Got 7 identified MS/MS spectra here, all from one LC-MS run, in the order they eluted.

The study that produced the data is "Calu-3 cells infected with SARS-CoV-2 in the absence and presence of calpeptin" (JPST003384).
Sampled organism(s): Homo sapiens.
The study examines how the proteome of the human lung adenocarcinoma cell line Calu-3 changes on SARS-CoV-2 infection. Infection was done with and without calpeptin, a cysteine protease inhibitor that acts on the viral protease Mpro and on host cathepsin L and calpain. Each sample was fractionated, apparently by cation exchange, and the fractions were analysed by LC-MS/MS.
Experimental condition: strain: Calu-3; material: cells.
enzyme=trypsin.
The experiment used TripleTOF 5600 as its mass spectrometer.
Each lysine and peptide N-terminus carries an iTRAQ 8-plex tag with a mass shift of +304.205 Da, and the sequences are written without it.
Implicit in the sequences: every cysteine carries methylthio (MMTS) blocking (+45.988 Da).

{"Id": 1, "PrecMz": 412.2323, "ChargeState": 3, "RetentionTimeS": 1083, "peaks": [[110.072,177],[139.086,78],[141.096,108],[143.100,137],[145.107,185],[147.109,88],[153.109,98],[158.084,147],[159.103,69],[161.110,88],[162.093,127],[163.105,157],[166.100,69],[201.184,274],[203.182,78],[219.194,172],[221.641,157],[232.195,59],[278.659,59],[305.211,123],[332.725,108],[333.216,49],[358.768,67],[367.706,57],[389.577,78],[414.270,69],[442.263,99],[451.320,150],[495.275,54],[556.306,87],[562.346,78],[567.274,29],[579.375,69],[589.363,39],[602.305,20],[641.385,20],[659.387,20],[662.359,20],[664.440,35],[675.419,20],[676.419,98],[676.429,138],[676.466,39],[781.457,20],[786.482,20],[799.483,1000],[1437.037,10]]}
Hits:
#1 HYLEAAAR (85%)
#2 other (15%)
PTMs: only the fixed ones
Chemical formula: C48[13C]7H87N16[15N]O15
Bond coverage: 3 of 7
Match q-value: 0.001
Source protein: UPF0711 protein C18orf21 (C18orf21, Q32NC0)
Protein positions: 5-12
Ions assigned:
mz,ion
110.07,immonium H
159.10,y3++
221.64,b1++
305.21,intact tag
414.27,a1
442.26,b1
495.28,b6++

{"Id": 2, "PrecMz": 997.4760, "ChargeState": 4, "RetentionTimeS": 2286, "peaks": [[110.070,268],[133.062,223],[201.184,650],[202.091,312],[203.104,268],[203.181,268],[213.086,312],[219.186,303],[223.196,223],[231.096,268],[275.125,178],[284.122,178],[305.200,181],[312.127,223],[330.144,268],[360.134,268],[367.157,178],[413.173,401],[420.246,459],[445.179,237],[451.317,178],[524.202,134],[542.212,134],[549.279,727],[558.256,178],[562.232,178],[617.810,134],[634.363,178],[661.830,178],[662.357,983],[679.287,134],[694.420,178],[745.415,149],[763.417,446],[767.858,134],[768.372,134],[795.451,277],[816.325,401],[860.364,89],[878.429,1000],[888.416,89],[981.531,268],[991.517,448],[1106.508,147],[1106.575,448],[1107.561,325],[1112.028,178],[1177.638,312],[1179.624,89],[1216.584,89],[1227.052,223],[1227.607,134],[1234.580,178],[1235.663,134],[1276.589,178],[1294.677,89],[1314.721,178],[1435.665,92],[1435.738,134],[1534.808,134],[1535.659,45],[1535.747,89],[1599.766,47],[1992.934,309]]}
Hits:
#1 DELTDLDQSNVTEETPEGEEHHPVADTENK (99%)
PTMs: only the fixed ones
Chemical formula: C152[13C]14H260N44[15N]2O67
Bond coverage: 15 of 29
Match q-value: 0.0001
Source protein: Isoform 3 of SERPINE1 mRNA-binding protein 1 (SERBP1, Q8NC51-3)
Protein positions: 229-258
Ions assigned:
mz,ion
110.07,immonium H
203.10,TE-CO internal
213.09,TE-H2O internal
231.10,TE internal
275.13,HH internal
284.12,PEG internal
420.25,b1
451.32,y1
549.28,b2
634.36,a3
662.36,b3
745.42,b4-H2O
763.42,b4
795.45,y4
878.43,b5
981.53,y6
991.52,b6
1112.03,y17++
1177.64,y8
1216.58,b8-H2O
1227.05,y19++
1276.59,y20++
1314.72,y9
1435.67,b10
1992.93,y15

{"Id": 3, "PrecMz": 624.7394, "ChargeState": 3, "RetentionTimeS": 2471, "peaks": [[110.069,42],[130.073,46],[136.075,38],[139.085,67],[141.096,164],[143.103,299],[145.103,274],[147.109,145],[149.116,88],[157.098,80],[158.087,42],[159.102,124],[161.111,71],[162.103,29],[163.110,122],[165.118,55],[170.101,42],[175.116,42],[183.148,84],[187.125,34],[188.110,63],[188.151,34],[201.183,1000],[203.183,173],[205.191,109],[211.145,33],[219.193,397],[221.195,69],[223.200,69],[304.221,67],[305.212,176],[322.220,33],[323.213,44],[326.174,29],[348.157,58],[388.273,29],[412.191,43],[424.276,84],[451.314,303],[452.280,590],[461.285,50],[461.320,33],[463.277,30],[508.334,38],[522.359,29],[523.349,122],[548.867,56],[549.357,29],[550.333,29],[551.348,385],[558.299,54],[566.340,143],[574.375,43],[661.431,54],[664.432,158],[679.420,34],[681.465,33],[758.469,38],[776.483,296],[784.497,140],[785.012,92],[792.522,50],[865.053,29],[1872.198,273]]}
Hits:
#1 FVIKPIDK (99%)
PTMs: only the fixed ones
Chemical formula: C68[13C]21H150N19[15N]3O20
Bond coverage: 7 of 7
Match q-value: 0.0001
Ions assigned:
mz,ion
305.21,intact tag
424.28,a1
451.31,y1
452.28,b1
523.35,a2
548.87,b4++
551.35,b2
566.34,y2
661.43,y6++
664.43,b3
679.42,y3
758.47,y4-H2O
776.48,y4
1872.20,precursor

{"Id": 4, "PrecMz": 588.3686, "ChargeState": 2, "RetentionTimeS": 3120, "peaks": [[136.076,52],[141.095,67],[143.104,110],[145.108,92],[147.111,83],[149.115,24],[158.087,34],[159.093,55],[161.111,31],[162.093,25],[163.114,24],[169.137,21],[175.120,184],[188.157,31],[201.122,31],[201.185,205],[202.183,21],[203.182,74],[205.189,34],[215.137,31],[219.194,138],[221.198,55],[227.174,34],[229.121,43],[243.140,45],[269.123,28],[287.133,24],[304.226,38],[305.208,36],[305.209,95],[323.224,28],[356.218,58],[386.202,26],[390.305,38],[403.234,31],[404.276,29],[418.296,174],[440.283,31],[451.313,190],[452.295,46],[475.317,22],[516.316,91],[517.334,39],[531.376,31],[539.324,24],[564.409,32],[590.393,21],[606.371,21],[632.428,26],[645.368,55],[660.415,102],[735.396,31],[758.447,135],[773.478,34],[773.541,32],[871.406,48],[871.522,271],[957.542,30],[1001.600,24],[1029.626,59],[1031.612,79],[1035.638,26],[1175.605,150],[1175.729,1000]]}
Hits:
#1 LLEIVER (90%)
PTMs: only the fixed ones
Chemical formula: C46[13C]7H94N13[15N]O15
Bond coverage: 5 of 6
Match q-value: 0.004
Source protein: Twinfilin-1 (TWF1, Q12792)
Protein positions: 279-285
Ions assigned:
mz,ion
175.12,y1
287.13,y2-NH3
386.20,y3-NH3
390.31,a1
403.23,y3
418.30,b1
516.32,y4
531.38,b2
632.43,a3
645.37,y5
660.42,b3
758.45,y6
1001.60,b6
1175.73,precursor

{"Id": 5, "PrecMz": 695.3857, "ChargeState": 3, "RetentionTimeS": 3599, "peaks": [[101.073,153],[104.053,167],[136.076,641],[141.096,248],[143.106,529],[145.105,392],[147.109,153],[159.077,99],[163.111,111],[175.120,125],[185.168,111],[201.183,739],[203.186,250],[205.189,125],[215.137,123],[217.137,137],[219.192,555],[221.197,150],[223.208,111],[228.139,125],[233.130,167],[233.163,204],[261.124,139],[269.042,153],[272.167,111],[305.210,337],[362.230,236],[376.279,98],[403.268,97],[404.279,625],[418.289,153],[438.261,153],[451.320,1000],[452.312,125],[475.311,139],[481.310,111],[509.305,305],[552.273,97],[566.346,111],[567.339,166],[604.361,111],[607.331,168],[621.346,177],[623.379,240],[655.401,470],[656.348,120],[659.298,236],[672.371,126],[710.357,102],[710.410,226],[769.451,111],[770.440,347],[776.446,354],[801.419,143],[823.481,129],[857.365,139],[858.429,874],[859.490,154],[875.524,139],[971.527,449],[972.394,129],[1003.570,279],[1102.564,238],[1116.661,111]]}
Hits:
#1 GFYEGIMLVDGFK (99%)
PTMs: only the fixed ones
Chemical formula: C84[13C]14H150N20[15N]2O25S
Bond coverage: 10 of 12
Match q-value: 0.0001
Source protein: Leucine--tRNA ligase, cytoplasmic (LARS1, Q9P2J5)
Protein positions: 471-483
Ions assigned:
mz,ion
104.05,immonium M
136.08,immonium Y
362.23,b1
451.32,y1
481.31,a2
509.31,b2
655.40,y3
672.37,b3
770.44,y4
801.42,b4
858.43,b5
971.53,b6
1102.56,b7
Probable second peptide in the scan: VAETAVQLFISGDK (3+), giving y2 566.35, b3 604.36, b5 776.45, b6 875.52, b8 1116.66

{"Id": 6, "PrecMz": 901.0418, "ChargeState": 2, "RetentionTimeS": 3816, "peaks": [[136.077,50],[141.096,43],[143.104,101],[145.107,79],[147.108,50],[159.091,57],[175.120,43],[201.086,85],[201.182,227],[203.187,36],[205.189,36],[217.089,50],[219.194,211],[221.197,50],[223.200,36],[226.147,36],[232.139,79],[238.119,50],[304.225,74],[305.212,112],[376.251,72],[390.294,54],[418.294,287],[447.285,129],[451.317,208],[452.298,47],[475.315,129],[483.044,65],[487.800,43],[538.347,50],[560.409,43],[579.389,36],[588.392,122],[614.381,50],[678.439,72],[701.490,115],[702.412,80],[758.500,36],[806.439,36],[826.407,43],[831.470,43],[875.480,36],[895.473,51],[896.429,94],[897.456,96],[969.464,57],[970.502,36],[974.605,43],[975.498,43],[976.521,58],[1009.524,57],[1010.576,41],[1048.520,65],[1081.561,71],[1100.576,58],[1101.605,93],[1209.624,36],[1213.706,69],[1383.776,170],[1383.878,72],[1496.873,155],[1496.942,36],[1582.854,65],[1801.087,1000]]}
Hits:
#1 LGLLGLANSLAIEGR (99%)
PTMs: only the fixed ones
Chemical formula: C73[13C]7H141N22[15N]O23
Bond coverage: 7 of 14
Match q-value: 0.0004
Source protein: Peroxisomal multifunctional enzyme type 2 (HSD17B4, P51659)
Protein positions: 169-183
Ions assigned:
mz,ion
175.12,y1
232.14,y2
305.21,intact tag
390.29,a1
418.29,b1
475.32,b2
560.41,a3
588.39,b3
701.49,b4
758.50,b5
1213.71,y12
1383.78,y14
1801.09,precursor

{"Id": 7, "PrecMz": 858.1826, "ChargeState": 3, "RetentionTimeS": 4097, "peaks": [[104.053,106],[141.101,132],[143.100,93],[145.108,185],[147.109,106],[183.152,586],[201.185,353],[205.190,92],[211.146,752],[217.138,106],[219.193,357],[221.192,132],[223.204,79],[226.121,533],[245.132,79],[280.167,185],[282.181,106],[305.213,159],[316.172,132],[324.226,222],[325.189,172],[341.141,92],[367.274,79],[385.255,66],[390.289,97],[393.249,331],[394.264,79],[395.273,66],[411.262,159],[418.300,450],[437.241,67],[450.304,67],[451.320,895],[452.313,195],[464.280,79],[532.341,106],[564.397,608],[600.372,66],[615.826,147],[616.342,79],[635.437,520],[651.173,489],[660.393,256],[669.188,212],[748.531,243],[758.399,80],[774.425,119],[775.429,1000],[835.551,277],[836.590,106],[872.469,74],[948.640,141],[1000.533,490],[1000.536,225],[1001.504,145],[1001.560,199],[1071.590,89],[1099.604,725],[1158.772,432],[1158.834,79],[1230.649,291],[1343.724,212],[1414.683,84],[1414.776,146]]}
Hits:
#1 INQDPQVMLAPLISIALK (99%)
PTMs: only the fixed ones
Chemical formula: C103[13C]14H202N28[15N]2O31S
Bond coverage: 16 of 17
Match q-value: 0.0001
Source protein: Phosphoglucomutase-1 (PGM1, P36871)
Protein positions: 528-545
Ions assigned:
mz,ion
104.05,immonium M
217.14,ML-CO internal
226.12,PQ internal
245.13,ML internal
282.18,LAP internal
305.21,intact tag
324.23,PLI internal
325.19,PQV internal
411.26,PLIS internal
418.30,b1
451.32,y1
532.34,b2
564.40,y2
635.44,y3
660.39,b3
748.53,y4
758.40,b4-NH3
775.43,b4
835.55,y5
872.47,b5
948.64,y6
1000.54,b6
1099.60,b7
1158.77,y8
1230.65,b8
1343.72,b9
1414.78,b10